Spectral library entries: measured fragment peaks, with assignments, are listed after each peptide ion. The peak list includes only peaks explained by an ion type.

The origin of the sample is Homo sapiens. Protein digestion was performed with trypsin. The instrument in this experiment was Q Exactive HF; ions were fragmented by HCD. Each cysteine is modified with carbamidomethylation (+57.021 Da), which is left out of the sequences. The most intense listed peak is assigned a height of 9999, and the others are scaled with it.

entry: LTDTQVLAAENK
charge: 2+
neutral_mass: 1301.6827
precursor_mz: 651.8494
peak_mz: [129.102, 130.086, 147.113, 187.144, 189.087, 197.128, 199.072, 200.139, 213.159, 215.139, 217.082, 228.134, 230.113, 261.156, 312.156, 329.182, 372.188, 390.199, 431.214, 444.209, 461.234, 532.272, 628.327, 645.357, 744.426, 855.459, 872.482, 973.528, 1088.559, 1189.611]
ab: [9957, 2329, 3017, 9471, 2092, 2579, 1510, 6326, 2377, 6389, 3555, 1636, 3176, 7857, 3268, 2165, 2111, 1808, 1541, 2390, 4924, 9278, 1703, 9999, 7523, 2173, 2161, 3581, 5355, 1698]
ion: ["y1-18", "y1-17", "y1", "a2", "int(TD-28)", "b2-18", "int(TD-18)", "int(QV-28)", "int(VL)", "b2", "int(TD)", "int(QV)", "int(TQ)", "y2", "b3-18", "int(TQV)", "y3-18", "y3", "b4", "y4-17", "y4", "y5", "y6-17", "y6", "y7", "y8-17", "y8", "y9", "y10", "y11"]
Est. probability: 99%